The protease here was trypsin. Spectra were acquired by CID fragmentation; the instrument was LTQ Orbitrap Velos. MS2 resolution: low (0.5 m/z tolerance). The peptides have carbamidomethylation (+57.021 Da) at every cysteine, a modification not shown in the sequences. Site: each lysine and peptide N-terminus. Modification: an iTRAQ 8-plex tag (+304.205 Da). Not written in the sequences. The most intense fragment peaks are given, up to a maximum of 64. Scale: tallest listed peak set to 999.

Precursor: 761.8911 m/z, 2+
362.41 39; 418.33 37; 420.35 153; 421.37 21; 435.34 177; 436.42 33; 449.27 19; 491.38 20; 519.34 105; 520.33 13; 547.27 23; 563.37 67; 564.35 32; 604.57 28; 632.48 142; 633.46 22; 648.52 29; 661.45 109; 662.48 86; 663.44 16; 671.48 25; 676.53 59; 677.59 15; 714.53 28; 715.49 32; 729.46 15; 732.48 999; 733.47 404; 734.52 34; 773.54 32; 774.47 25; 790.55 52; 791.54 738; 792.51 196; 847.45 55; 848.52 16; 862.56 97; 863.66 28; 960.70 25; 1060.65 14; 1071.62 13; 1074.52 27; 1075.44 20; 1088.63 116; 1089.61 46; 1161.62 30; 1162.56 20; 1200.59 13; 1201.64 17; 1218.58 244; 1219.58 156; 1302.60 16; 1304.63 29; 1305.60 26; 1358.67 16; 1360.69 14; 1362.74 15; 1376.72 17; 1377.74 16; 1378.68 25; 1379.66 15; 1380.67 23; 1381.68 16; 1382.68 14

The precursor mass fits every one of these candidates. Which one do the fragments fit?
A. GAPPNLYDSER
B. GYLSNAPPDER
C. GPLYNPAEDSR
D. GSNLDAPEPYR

Result: D, GSNLDAPEPYR. Matched b and y ion counts: 3 for A, 3 for B, 2 for C and 15 for D.

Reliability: 99%
Fragment assignments: 362.41 b1 | 418.33 y3-NH3 | 435.34 y3 | 436.42 y3 M+1 | 547.27 y4-NH3 | 563.37 b3 | 564.35 y4 | 648.52 a4 | 661.45 y5 | 676.53 b4 | 677.59 b4 M+1 | 714.53 y6-H2O | 715.49 y6-NH3 | 732.48 y6 | 733.47 y6 M+1 | 773.54 b5-H2O | 791.54 b5 | 792.51 b5 M+1 | 847.45 y7 | 848.52 y7 M+1 | 862.56 b6 | 863.66 b6 M+1 | 960.70 y8 | 1074.52 y9 | 1075.44 y9 M+1 | 1088.63 b8 | 1089.61 b8 M+1 | 1161.62 y10 | 1162.56 y10 M+1